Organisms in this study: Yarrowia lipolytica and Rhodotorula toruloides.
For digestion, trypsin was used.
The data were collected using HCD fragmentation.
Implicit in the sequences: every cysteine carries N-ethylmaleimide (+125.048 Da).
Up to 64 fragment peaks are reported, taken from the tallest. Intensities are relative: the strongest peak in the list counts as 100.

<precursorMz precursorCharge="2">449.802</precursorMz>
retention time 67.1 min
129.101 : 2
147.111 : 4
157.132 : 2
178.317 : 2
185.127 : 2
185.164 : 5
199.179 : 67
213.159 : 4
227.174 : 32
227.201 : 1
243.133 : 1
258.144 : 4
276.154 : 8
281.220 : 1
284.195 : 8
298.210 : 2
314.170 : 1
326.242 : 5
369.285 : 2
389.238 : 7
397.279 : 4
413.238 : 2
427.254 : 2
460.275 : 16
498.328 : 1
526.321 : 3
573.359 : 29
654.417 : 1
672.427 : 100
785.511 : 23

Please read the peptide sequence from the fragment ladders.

The precursor appears at m/z 449.802 with charge 2+; its neutral mass is 897.589 Da.

y series, C-terminal end first, starting from the mass of water plus a proton (19.018):
y1 147.111: +128.093 = K
y2 276.154: +129.043 = E
y3 389.238: +113.084 = L/I
y4 460.275: +71.037 = A
y5 573.359: +113.084 = L/I
y6 672.427: +99.068 = V
y7 785.511: +113.084 = L/I
Subtract the last y ion from the whole peptide (MH+): 113.09 = L/I

Series: b; read from: N-terminus; start: a proton (1.007):
b2 227.174: +226.167 = possibly L/I + L/I
b3 326.242: +99.068 = V

Calculated mass 897.590 Da; matched peptide LLVLALEK. These steps cannot tell L from I.

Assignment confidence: 99%
Ions assigned: 129.101 y1-H2O | 147.111 y1 | 157.132 int(LA-CO) | 185.127 int(LA) | 185.164 int(LV-CO) | 199.179 a2 | 213.159 int(LV) | 227.174 b2 | 243.133 int(LE) | 258.144 y2-H2O | 276.154 y2 | 284.195 int(VLA) | 298.210 int(LAL) | 314.170 int(ALE) | 326.242 b3 | 389.238 y3 | 397.279 int(LVLA) | 427.254 int(LALE) | 460.275 y4 | 573.359 y5 | 654.417 y6-H2O | 672.427 y6 | 785.511 y7